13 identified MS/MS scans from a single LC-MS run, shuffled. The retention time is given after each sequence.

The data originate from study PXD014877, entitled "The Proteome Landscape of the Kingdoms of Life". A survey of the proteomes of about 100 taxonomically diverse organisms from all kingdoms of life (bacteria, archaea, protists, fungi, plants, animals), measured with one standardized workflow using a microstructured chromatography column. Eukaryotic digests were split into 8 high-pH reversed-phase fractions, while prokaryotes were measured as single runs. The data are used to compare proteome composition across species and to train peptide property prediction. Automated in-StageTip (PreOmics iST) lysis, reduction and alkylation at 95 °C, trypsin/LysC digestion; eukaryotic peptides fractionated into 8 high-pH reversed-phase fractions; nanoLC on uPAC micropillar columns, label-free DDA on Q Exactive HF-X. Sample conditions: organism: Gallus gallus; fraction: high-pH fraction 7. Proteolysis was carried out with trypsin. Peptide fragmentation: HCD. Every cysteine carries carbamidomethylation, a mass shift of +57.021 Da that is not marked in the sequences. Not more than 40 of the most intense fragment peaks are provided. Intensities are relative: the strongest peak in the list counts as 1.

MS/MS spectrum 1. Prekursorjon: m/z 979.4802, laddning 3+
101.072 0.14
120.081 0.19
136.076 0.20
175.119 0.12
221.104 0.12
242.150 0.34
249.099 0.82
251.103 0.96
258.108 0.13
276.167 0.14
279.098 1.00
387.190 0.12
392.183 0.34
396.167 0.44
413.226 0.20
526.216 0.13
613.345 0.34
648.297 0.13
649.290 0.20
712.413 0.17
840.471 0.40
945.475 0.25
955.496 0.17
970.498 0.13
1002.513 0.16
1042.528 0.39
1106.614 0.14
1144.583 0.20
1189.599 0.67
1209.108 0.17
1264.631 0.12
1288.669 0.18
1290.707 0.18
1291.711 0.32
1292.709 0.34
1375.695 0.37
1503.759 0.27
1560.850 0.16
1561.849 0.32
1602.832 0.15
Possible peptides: {"DYLQEGDLISAEVQSVFSDGAVSLHTR": "secure"}
Assignments: y1 = 175.119, y2 = 276.167, y3 = 413.226, y5 = 613.345, y6 = 712.413, y8 = 840.471, y9 = 955.496, y10 = 1042.528, y11 = 1189.599, y12 = 1288.669, y13 = 1375.695, y14 = 1503.759, y15 = 1602.832, y18 2+ = 945.475, y22 2+ = 1144.583, y23 2+ = 1209.108, b2 = 279.098, b3 = 392.183, b5 = 649.290, y24-NH3 2+ = 1264.631, a2 = 251.103, int. LQ = 242.150, int. QE = 258.108, int. SAEV = 387.190, immonium Q = 101.072, immonium F = 120.081, immonium Y = 136.076
Eluted at 174.7 min

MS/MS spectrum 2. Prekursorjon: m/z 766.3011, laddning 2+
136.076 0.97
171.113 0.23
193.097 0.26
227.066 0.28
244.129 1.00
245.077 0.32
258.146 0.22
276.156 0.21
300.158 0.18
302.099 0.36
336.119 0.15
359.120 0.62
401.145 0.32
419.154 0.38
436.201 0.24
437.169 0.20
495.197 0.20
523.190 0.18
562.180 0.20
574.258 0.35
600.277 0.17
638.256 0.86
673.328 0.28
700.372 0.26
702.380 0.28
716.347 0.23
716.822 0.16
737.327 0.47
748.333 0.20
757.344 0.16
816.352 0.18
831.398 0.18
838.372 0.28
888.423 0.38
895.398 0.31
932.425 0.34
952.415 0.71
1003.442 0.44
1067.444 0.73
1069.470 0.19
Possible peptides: {"EDGYDGGTVSDNM[Oxidation]R": "secure"}
Assignments: y3 = 436.201, y5 = 638.256, y6 = 737.327, y7 = 838.372, y8 = 895.398, y9 = 952.415, y10 = 1067.444, b2 = 245.077, b3 = 302.099, y5-CH4SO = 574.258, y6-CH4SO = 673.328, y8-CH4SO = 831.398, y9-CH4SO = 888.423, y10-CH4SO = 1003.442, b2-H2O = 227.066, b5-H2O = 562.180, int. GTV = 258.146, int. DGY = 336.119, immonium Y = 136.076
Eluted at 38.8 min

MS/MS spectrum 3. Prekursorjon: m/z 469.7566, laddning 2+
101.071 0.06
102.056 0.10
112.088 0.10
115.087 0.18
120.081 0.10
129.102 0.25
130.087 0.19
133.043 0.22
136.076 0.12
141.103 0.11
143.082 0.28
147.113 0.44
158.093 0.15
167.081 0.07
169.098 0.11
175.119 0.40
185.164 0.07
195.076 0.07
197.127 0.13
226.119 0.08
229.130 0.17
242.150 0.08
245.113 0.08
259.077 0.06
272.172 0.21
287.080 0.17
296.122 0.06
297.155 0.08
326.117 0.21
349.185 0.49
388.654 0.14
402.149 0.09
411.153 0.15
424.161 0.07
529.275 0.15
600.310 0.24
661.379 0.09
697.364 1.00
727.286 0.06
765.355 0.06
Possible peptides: {"AAVPAQEPR": "secure"}
Assignments: y1 = 175.119, y2 = 272.172, y4 = 529.275, y5 = 600.310, y6 = 697.364, y6 2+ = 349.185, b2 = 143.082, b3 = 242.150, y1-NH3 = 158.093, a2 = 115.087, int. PA-CO = 141.103, int. PA = 169.098, int. VP = 197.127, int. PAQ = 297.155, immonium Q = 101.071, immonium E = 102.056, immonium R-NH3 = 112.088
Eluted at 34.8 min

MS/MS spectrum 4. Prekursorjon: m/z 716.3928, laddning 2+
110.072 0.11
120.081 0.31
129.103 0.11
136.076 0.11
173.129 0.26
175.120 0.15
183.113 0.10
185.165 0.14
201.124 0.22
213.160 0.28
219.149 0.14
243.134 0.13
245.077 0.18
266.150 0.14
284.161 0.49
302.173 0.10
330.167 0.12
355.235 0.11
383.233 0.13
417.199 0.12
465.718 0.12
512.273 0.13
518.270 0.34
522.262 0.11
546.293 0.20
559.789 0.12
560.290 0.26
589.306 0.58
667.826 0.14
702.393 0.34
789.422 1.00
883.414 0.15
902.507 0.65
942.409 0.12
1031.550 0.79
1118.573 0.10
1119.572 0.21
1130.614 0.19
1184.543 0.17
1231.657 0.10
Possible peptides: {"LSTVELSIATQNR": "secure"}
Assignments: y1 = 175.120, y4 = 518.270, y5 = 589.306, y6 = 702.393, y7 = 789.422, y8 = 902.507, y9 = 1031.550, y10 = 1130.614, y11 = 1231.657, b2 = 201.124, b3 = 302.173, b2-H2O = 183.113, b3-H2O = 284.161, b4-H2O = 383.233, b5-H2O = 512.273, a2 = 173.129, int. EL = 243.134, int. TVE = 330.167, int. STVE = 417.199
Eluted at 108.1 min

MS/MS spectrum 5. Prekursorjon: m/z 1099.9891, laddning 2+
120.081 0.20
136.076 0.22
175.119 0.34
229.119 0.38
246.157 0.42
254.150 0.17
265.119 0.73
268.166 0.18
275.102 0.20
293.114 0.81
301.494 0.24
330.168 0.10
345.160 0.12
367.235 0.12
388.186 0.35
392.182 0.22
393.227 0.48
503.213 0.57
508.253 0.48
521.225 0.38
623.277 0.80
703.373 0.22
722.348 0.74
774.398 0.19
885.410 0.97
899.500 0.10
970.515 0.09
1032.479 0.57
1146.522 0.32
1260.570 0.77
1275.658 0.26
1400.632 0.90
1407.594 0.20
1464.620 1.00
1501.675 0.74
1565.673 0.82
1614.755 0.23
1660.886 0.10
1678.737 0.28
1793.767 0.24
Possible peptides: {"EYLDLTGM[Oxidation]NNFYVDDFAR": "secure"}
Assignments: y1 = 175.119, y2 = 246.157, y3 = 393.227, y4 = 508.253, y5 = 623.277, y6 = 722.348, y7 = 885.410, y8 = 1032.479, y9 = 1146.522, y10 = 1260.570, y11 = 1407.594, y12 = 1464.620, y13 = 1565.673, y14 = 1678.737, y15 = 1793.767, b2 = 293.114, b4 = 521.225, y12-CH4SO = 1400.632, y13-CH4SO = 1501.675, y14-CH4SO = 1614.755, b2-H2O = 275.102, b3-H2O = 388.186, b4-H2O = 503.213, a2 = 265.119, int. LD = 229.119, int. DLT = 330.168, int. YLD = 392.182, immonium F = 120.081, immonium Y = 136.076
Eluted at 167.6 min

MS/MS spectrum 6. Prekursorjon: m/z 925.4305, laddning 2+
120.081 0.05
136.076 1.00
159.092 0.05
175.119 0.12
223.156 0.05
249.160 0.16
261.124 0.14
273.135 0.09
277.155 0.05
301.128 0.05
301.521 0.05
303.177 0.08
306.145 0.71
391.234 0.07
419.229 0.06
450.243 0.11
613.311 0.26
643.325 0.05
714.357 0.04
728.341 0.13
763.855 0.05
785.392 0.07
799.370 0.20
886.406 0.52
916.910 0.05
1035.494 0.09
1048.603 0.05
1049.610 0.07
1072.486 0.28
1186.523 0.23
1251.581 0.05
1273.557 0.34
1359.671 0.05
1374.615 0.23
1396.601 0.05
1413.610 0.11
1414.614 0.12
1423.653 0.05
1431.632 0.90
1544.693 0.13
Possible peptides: {"AAYIGTSNWSADYFQR": "secure"}
Assignments: y1 = 175.119, y2 = 303.177, y3 = 450.243, y4 = 613.311, y5 = 728.341, y6 = 799.370, y7 = 886.406, y8 = 1072.486, y9 = 1186.523, y10 = 1273.557, y11 = 1374.615, y12 = 1431.632, y13 = 1544.693, b3 = 306.145, b4 = 419.229, y12-H2O = 1413.610, y12-NH3 = 1414.614, y13-H2O 2+ = 763.855, a4 = 391.234, precursor-NH3 2+ = 916.910, int. YI-CO = 249.160, int. YI = 277.155, immonium F = 120.081, immonium Y = 136.076, immonium W = 159.092
Looks chimeric with: NWQDSSVSYAAGALM[Oxidation]VH [z=2] - b2 = 301.128, y6 = 643.325, y7 = 714.357, y10 = 1035.494, y14 = 1423.653
Eluted at 132.4 min

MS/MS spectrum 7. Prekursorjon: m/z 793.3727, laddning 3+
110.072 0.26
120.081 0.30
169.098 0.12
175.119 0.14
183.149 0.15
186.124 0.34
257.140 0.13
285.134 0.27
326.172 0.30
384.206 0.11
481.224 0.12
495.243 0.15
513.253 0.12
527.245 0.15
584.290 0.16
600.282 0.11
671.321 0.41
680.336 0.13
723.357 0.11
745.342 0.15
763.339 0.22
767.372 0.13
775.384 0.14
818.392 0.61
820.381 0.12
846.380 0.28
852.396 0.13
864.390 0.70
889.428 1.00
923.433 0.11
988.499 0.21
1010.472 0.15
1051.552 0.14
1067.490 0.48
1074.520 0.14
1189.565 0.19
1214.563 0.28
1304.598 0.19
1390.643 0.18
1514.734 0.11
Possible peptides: {"HFVSEYTPIDSNVAFSANSHR": "probable"}
Assignments: y1 = 175.119, y4 = 513.253, y5 = 584.290, y6 = 671.321, y7 = 818.392, y8 = 889.428, y9 = 988.499, y12 = 1304.598, y14 = 1514.734, b2 = 285.134, b3 = 384.206, b5 = 600.282, b6 = 763.339, b7 = 864.390, b8 2+ = 481.224, b9 = 1074.520, b10 = 1189.565, b12 = 1390.643, b13 2+ = 745.342, y4-H2O = 495.243, b7-H2O = 846.380, a2 = 257.140, int. PID = 326.172, int. PIDSN = 527.245, immonium H = 110.072, immonium F = 120.081
Eluted at 109.1 min

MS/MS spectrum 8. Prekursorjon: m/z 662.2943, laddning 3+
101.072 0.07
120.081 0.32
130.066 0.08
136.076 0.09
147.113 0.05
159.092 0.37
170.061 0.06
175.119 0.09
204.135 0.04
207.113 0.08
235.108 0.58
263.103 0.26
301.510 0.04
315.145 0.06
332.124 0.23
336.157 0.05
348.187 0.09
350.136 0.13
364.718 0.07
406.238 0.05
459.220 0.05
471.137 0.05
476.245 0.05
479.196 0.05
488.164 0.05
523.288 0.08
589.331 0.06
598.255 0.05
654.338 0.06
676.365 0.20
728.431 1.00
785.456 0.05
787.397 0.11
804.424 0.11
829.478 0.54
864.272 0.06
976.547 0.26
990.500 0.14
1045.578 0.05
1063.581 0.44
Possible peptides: {"QDDEFCSIWQSLQGSGK": "secure"}
Assignments: y1 = 147.113, y2 = 204.135, y4 = 348.187, y5 = 476.245, y6 = 589.331, y7 = 676.365, y8 = 804.424, y9 = 990.500, b4 = 488.164, y5-NH3 = 459.220, y8-NH3 = 787.397, b4-NH3 = 471.137, a1 = 101.072, immonium F = 120.081, immonium W = 159.092
Eluted at 169.1 min

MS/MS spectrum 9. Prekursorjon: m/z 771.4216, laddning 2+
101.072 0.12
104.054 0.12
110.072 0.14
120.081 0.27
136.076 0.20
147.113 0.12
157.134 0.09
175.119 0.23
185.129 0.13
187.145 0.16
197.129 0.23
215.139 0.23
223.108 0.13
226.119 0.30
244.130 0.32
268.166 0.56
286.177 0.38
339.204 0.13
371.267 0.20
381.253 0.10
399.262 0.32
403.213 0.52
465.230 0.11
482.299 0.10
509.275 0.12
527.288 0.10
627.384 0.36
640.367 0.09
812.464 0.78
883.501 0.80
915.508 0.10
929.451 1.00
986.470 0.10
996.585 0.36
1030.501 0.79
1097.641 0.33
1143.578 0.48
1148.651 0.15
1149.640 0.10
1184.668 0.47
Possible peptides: {"LTALITPQVSDPMR": "secure"}
Assignments: y1 = 175.119, y3 = 403.213, y8 = 929.451, y8 2+ = 465.230, y9 = 1030.501, y10 = 1143.578, b2 = 215.139, b3 = 286.177, b4 = 399.262, b2-H2O = 197.129, b3-H2O = 268.166, b4-H2O = 381.253, a2 = 187.145, a4 = 371.267, int. AL-CO = 157.134, int. AL = 185.129, int. PQ = 226.119, immonium Q = 101.072, immonium M = 104.054
Looks chimeric with: AATLSTLAGQPLLER [z=2] - b3 = 244.130, y5 = 627.384, y7 = 812.464, y8 = 883.501, y9 = 996.585, y11 = 1184.668
Eluted at 136.0 min

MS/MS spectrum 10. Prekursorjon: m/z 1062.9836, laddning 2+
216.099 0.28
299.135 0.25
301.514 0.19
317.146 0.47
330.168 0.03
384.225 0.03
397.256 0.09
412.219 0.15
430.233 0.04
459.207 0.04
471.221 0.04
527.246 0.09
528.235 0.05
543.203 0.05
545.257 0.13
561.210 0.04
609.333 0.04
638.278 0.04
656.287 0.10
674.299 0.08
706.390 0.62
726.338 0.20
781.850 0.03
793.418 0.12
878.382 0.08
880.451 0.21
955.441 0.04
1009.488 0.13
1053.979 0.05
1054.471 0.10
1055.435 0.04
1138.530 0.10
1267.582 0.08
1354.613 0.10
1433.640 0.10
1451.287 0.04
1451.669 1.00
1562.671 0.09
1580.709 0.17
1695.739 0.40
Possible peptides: {"TNTIDEPSEEESSPPDHIK": "secure"}
Assignments: y3 = 397.256, y5 = 609.333, y6 = 706.390, y7 = 793.418, y8 = 880.451, y9 = 1009.488, y10 = 1138.530, y11 = 1267.582, y12 = 1354.613, y13 = 1451.669, y13 2+ = 726.338, y14 = 1580.709, y15 = 1695.739, y17 2+ = 955.441, b2 = 216.099, b3 = 317.146, b4 = 430.233, b5 = 545.257, b6 = 674.299, y14-H2O 2+ = 781.850, b3-H2O = 299.135, b4-H2O = 412.219, b5-H2O = 527.246, b5-NH3 = 528.235, b6-H2O = 656.287, precursor-H2O 2+ = 1053.979, precursor-NH3 2+ = 1054.471, int. TID = 330.168, int. TIDE = 459.207
Eluted at 64.3 min

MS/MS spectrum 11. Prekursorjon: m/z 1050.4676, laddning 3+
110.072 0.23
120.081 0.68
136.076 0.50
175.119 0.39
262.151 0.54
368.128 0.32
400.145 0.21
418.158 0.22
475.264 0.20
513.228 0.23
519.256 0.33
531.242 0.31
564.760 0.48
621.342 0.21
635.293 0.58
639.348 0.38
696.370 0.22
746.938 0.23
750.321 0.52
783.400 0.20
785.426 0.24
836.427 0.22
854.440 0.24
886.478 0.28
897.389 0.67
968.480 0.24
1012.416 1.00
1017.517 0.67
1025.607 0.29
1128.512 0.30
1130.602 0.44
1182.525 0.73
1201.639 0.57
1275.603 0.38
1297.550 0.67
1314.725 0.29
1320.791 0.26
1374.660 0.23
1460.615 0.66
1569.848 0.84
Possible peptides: {"HSLSTLGSANCFVDSLYDGLDFDCNVSR": "secure"}
Assignments: y1 = 175.119, y2 = 262.151, y4 = 475.264, y5 = 635.293, y6 = 750.321, y7 = 897.389, y8 = 1012.416, y10 = 1182.525, y11 = 1297.550, y12 = 1460.615, b6 = 639.348, b7 = 696.370, b8 = 783.400, b9 = 854.440, b10 = 968.480, b11 = 1128.512, b11 2+ = 564.760, b13 = 1374.660, b6-H2O = 621.342, b9-H2O = 836.427, immonium H = 110.072, immonium F = 120.081, immonium Y = 136.076
Eluted at 173.9 min

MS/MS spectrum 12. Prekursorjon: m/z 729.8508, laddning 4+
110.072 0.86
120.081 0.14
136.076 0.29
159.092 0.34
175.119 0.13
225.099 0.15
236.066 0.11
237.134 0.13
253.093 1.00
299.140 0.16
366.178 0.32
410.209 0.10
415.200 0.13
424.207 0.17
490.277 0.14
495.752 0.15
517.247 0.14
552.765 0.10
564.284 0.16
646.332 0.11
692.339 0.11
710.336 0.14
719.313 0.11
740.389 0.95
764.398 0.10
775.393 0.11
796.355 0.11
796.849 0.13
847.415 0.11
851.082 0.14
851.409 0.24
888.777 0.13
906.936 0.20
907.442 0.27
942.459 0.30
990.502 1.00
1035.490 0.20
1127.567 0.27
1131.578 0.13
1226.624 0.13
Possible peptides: {"DHLTAATHWASMDPGVVHPELNGAAYR": "secure"}
Assignments: y1 = 175.119, y7 = 764.398, y9 = 990.502, y9 2+ = 495.752, y10 = 1127.567, y10 2+ = 564.284, y11 = 1226.624, y14 2+ = 740.389, y17 2+ = 906.936, y18 2+ = 942.459, y19 2+ = 1035.490, y24 3+ = 851.082, y25 3+ = 888.777, b2 = 253.093, b3 = 366.178, b7 = 710.336, b8 = 847.415, b8 2+ = 424.207, b9 2+ = 517.247, b10 2+ = 552.765, b13 2+ = 719.313, b15 2+ = 796.355, b7-H2O = 692.339, b8-H2O 2+ = 415.200, a2 = 225.099, int. VH = 237.134, int. PGVVH = 490.277, immonium H = 110.072, immonium Y = 136.076, immonium W = 159.092, b15 2+ iso1 = 796.849, y24 3+ iso1 = 851.409, y17 2+ iso1 = 907.442
Eluted at 129.1 min

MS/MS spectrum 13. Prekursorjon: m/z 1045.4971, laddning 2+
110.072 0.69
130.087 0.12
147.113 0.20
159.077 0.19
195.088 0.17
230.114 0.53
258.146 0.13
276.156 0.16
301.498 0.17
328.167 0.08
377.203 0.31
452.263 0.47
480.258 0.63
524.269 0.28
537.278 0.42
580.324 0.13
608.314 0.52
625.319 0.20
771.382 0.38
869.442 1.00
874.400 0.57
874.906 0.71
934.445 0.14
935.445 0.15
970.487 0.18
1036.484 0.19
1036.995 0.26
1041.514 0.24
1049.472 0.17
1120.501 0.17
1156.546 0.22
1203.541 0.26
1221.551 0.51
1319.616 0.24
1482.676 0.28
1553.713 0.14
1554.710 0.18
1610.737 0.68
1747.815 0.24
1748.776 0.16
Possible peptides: {"SAALHGAYYDATPFTFTEK": "secure"}
Assignments: y1 = 147.113, y2 = 276.156, y3 = 377.203, y4 = 524.269, y5 = 625.319, y7 = 869.442, y8 = 970.487, y9 = 1041.514, y10 = 1156.546, y11 = 1319.616, y12 = 1482.676, y13 = 1553.713, y14 = 1610.737, y15 = 1747.815, y15 2+ = 874.400, b2 = 159.077, b3 = 230.114, b5 = 480.258, b6 = 537.278, b7 = 608.314, b8 = 771.382, b9 = 934.445, b10 = 1049.472, b11 = 1120.501, b12 = 1221.551, y1-NH3 = 130.087, y2-H2O = 258.146, b12-H2O = 1203.541, a5 = 452.263, a7 = 580.324, precursor-H2O 2+ = 1036.484, precursor-NH3 2+ = 1036.995, int. HG = 195.088, immonium H = 110.072, y15 2+ iso1 = 874.906, b9 iso1 = 935.445, y13 iso1 = 1554.710
Eluted at 129.6 min